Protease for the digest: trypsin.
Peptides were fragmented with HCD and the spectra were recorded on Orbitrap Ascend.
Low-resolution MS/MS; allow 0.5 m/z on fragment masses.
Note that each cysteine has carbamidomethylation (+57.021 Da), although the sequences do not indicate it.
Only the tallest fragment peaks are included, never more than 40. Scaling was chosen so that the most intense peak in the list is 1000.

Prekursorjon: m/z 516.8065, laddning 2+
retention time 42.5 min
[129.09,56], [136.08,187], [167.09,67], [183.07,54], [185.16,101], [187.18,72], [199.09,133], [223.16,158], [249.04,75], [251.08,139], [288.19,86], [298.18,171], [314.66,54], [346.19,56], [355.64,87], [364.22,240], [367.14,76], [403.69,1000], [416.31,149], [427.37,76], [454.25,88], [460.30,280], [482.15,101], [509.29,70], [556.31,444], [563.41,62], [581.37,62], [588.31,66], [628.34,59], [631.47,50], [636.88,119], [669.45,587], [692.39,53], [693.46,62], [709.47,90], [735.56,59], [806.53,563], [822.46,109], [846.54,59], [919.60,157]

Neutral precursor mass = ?
Result 1031.598 Da; calc: (m/z − 1.00728) × 2.

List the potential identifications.
LLHIEELR[Label:13C(6)15N(4)] (very strong)

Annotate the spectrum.
y1-H2O+ at 167.09 | y1+ at 185.16 | a2+ at 199.09 | y2+ at 298.18 | b3-H2O+ at 346.19 | b3+ at 364.22 | y6++ at 403.69 | y3+ at 427.37 | y7++ or b4-NH3+ at 460.30 | y4+ at 556.31 | b5-H2O+ at 588.31 | y5+ at 669.45 | b6+ at 735.56 | y6+ at 806.53 | y7+ at 919.60

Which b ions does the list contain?
b3 and b6.

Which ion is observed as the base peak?
The peak at m/z 403.69 is the ion y6++, which here means the last 6 residues (HIEELR), charge 2+.

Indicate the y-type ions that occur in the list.
y1, y2, y3, y4, y5, y6 and y7.

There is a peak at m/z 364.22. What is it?
Peak m/z 364.22 -> b3+: the first 3 residues (LLH), charge 1+.